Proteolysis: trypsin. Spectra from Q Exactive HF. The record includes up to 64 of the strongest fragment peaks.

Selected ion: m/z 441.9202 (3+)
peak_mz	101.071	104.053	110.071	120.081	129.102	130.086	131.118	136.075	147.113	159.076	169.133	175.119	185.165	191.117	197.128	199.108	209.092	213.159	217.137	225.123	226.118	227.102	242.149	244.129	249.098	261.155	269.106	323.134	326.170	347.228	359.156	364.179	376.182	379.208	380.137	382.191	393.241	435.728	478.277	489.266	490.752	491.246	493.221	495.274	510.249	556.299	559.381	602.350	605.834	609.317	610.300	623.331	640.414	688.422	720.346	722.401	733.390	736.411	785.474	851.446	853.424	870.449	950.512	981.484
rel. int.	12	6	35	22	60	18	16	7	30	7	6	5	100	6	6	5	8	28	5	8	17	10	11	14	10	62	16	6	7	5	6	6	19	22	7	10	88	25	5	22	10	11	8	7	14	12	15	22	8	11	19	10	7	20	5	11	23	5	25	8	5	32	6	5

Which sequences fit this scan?
IVLQHMIIDNK
Estimated confidence: 0.99

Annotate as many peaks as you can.
147.11 y1+; 261.16 y2+; 376.18 y3+; 489.27 y4+; 602.35 y5+; 733.39 y6+; 870.45 y7+; 435.73 y7++; 556.30 y9++; 605.83 y10++; 213.16 b2+; 722.40 b6+; 129.10 y1-H2O+; 130.09 y1-NH3+; 244.13 y2-NH3+; 359.16 y3-NH3+; 853.42 y7-NH3+; 981.48 y8-NH3+; 490.75 y8-H2O++; 491.25 y8-NH3++; 185.17 a2+; 242.15 int(LQ); 269.11 int(HM); 379.21 int(LQH); 382.19 int(HMI); 478.28 int(VLQH); 495.27 int(HMII); 510.25 int(LQHM); 101.07 immonium Q; 104.05 immonium M; 110.07 immonium H